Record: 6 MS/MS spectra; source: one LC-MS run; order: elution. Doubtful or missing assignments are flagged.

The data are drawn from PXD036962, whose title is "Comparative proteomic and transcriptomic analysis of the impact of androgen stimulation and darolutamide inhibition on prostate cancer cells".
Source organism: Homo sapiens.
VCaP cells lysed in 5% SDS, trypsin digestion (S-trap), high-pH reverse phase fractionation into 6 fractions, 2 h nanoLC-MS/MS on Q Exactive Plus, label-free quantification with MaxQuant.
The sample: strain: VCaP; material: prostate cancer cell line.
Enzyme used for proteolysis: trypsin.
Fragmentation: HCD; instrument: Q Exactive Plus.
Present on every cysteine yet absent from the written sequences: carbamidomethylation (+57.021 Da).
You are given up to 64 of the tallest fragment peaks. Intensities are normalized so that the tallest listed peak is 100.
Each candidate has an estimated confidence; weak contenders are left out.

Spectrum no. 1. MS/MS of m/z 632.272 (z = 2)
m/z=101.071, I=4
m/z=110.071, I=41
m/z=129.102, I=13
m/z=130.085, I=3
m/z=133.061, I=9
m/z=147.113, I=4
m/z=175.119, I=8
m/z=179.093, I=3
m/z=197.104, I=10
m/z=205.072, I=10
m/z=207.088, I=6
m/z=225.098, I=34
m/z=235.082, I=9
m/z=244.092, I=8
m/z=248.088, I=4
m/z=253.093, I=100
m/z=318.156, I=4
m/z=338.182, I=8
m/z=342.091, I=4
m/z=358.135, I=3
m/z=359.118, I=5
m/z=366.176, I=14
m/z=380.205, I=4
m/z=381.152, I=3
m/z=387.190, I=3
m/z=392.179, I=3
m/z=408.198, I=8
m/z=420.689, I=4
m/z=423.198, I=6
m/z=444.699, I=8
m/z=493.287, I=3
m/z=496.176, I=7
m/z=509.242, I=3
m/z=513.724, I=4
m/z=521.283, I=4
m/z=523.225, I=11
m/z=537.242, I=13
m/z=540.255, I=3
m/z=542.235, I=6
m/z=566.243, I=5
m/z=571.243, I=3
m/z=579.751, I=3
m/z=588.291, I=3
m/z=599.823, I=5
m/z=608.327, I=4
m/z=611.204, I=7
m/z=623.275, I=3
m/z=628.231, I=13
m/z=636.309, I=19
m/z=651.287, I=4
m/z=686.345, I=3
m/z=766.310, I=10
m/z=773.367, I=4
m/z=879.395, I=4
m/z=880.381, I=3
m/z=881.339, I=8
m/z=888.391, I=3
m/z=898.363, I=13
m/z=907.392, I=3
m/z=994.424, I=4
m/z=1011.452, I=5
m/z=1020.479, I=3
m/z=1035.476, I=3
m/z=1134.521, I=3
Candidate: [+27.9949]-SHLGNVHDQDN (probable, 90%)
Ions assigned: 133.061 [y1] | 248.088 [y2] | 628.231 [y5] | 898.363 [y8] | 1011.452 [y9] | 253.093 [b2] | 366.176 [b3] | 423.198 [b4] | 537.242 [b5] | 636.309 [b6] | 773.367 [b7] | 387.190 [b7++] | 888.391 [b8] | 444.699 [b8++] | 566.243 [b10++] | 358.135 [y3-H2O] | 359.118 [y3-NH3] | 611.204 [y5-NH3] | 881.339 [y8-NH3] | 994.424 [y9-NH3] | 235.082 [b2-H2O] | 225.098 [a2] | 338.182 [a3] | 244.092 [internal DQ] | 381.152 [internal HDQ] | 408.198 [internal GNVH] | 496.176 [internal HDQD] | 101.071 [immonium Q] | 110.071 [immonium H]

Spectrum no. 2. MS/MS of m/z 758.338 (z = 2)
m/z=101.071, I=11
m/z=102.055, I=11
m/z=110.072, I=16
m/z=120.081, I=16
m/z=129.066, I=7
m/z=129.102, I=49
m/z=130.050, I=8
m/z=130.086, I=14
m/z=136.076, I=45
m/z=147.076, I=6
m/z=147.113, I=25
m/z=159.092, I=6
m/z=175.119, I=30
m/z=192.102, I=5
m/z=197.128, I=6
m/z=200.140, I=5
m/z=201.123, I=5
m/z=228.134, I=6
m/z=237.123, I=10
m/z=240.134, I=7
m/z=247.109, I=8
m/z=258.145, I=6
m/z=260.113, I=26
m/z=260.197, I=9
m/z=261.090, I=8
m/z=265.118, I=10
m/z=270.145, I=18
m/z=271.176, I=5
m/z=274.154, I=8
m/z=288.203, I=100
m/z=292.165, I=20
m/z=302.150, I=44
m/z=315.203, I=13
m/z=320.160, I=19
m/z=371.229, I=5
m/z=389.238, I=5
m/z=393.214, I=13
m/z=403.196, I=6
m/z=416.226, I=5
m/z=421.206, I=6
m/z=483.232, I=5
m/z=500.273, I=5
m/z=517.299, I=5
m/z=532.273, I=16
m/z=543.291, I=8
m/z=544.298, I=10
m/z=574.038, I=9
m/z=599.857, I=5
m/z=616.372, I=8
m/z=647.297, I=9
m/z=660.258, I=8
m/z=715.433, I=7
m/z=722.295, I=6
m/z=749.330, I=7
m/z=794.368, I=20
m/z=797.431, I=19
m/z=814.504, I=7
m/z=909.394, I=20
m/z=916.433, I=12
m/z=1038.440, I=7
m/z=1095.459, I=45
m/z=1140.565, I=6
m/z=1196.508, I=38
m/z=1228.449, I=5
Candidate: [+27.9949]-KYTGEDFDEDLR (outside chance, 35%)
Ions assigned: 175.119 [y1] | 288.203 [y2] | 532.273 [y4] | 647.297 [y5] | 794.368 [y6] | 909.394 [y7] | 1038.440 [y8] | 1095.459 [y9] | 1196.508 [y10] | 320.160 [b2] | 421.206 [b3] | 722.295 [b6] | 1228.449 [b10] | 271.176 [y2-NH3] | 302.150 [b2-H2O] | 403.196 [b3-H2O] | 129.102 [a1] | 292.165 [a2] | 393.214 [a3] | 749.330 [parent-H2O++] | 237.123 [internal YT-CO] | 247.109 [internal YT-H2O] | 265.118 [internal YT] | 102.055 [immonium E] | 120.081 [immonium F] | 136.076 [immonium Y]

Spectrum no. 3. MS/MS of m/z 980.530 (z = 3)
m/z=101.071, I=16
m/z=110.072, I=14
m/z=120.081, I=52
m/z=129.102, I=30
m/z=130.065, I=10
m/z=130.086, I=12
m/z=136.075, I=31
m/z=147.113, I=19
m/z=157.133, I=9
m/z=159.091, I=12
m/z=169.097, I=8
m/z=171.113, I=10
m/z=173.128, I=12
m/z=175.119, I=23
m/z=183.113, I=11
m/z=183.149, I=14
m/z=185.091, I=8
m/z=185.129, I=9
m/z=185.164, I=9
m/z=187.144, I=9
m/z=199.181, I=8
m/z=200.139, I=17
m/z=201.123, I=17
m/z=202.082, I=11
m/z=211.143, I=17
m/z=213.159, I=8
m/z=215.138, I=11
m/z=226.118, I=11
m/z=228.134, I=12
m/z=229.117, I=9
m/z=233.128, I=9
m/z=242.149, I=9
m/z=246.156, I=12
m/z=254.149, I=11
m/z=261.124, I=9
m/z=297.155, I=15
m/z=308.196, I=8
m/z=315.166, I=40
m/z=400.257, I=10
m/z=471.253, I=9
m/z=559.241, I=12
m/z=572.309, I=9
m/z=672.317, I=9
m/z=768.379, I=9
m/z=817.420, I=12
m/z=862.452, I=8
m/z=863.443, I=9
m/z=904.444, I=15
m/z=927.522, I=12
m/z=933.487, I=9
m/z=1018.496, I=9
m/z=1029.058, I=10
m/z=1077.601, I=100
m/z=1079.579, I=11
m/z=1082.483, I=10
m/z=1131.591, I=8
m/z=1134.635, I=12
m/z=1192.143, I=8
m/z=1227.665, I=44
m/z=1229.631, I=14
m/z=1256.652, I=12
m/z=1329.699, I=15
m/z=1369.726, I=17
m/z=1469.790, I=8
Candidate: unidentified

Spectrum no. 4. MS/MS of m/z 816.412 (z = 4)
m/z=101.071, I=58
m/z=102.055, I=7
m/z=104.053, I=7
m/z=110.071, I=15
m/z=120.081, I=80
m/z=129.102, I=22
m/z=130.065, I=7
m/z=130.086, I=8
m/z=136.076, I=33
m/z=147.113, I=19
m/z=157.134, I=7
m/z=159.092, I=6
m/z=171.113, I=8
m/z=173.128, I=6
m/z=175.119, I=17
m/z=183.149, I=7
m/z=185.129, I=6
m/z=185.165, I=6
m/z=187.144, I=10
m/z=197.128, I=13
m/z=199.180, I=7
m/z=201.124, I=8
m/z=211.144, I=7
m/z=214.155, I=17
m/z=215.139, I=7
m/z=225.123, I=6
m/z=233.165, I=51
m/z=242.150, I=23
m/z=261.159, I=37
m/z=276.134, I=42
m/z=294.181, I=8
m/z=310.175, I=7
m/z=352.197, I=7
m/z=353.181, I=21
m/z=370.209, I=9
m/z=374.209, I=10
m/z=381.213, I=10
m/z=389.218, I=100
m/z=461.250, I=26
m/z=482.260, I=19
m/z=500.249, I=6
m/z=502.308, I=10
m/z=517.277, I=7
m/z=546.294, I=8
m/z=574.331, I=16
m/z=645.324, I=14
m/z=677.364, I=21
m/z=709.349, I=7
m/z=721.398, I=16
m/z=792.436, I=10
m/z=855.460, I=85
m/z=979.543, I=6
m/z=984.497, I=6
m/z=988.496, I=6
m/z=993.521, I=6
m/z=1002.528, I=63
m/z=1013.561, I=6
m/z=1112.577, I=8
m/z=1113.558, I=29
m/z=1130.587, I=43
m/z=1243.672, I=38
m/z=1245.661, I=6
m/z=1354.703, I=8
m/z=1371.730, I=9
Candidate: KQSQLSLLDYFLQEHGSYTTEAFLSAQR at M+2 (favoured, 75%) or KQSQLSLLDYFLQ[+0.9840]EHGSYTTEAFLSAQR at M+1 (outside chance, 15%)
A deamidated peptide is hard to tell from a heavier isotope of the unmodified one.
Ions assigned, assuming the first: 175.119 [y1] | 461.250 [y4] | 574.331 [y5] | 721.398 [y6] | 792.436 [y7] | 1013.561 [b9] | 352.197 [y6-H2O++] | 120.081 [b2-H2O++] | 101.071 [immonium Q] | 102.055 [immonium E] | 110.071 [immonium H] | 136.076 [immonium Y]

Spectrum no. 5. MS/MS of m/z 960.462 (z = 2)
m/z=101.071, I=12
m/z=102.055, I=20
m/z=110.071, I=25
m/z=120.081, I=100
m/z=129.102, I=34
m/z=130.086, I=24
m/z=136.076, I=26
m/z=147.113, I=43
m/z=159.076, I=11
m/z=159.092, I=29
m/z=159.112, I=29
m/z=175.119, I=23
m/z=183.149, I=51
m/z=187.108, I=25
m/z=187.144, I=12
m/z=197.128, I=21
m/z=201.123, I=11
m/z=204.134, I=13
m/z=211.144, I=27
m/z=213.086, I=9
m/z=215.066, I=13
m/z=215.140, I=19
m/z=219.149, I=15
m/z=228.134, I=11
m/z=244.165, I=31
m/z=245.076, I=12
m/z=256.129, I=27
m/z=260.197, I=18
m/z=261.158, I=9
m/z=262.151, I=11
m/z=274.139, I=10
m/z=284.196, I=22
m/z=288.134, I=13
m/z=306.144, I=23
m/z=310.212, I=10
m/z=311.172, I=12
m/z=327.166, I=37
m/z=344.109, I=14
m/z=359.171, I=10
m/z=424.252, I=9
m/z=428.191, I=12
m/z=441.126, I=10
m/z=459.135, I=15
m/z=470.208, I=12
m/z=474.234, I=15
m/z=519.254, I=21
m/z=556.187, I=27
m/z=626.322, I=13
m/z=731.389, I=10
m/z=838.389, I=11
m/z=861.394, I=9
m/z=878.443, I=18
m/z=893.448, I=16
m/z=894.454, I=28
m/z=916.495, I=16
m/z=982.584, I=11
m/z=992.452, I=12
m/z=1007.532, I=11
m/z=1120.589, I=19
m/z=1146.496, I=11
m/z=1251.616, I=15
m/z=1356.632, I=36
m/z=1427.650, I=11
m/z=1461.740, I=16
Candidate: [+27.9949]-ADEDPIMGFHQMFLLK (probable, 85%)
Ions assigned: 147.113 [y1] | 260.197 [y2] | 916.495 [y7] | 1120.589 [y9] | 626.322 [y10++] | 731.389 [y12++] | 215.066 [b2] | 344.109 [b3] | 459.135 [b4] | 556.187 [b5] | 129.102 [y1-H2O] | 130.086 [y1-NH3] | 441.126 [b4-H2O] | 101.071 [immonium Q] | 102.055 [immonium E] | 110.071 [immonium H] | 120.081 [immonium F]

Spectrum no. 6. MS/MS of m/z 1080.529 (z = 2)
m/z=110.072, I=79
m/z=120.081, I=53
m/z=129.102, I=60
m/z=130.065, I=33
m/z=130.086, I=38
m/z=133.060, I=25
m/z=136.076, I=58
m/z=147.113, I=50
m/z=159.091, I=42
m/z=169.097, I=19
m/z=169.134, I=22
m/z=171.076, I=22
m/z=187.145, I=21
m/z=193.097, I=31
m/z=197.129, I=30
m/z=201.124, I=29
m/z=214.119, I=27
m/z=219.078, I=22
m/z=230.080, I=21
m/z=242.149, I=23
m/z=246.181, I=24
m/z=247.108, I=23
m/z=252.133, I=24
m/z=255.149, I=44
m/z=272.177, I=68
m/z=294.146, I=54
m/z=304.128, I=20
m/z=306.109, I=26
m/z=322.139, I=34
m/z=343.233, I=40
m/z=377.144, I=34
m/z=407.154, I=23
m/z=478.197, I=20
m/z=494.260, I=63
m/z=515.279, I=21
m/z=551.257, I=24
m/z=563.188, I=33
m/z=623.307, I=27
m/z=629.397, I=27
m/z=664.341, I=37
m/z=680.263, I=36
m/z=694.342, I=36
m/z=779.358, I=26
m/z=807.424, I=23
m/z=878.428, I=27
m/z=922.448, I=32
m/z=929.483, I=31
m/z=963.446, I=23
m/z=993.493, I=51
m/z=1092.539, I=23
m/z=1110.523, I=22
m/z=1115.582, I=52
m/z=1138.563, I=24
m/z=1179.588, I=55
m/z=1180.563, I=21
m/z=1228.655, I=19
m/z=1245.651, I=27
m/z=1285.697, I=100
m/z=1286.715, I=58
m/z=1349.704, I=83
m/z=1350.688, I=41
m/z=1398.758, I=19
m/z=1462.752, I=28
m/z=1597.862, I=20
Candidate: NVRSVYATMGDHENRSPVK (outside chance, 25%) or [+27.9949]-YM[+15.9949]HSGPVVAMVWEGLNVVK (outside chance, 5%)
The evidence is split between these peptides.
Ions assigned, assuming the first: 147.113 [y1] | 246.181 [y2] | 343.233 [y3] | 1138.563 [y10] | 214.119 [b2] | 129.102 [y1-H2O] | 130.086 [y1-NH3] | 110.072 [immonium H] | 136.076 [immonium Y]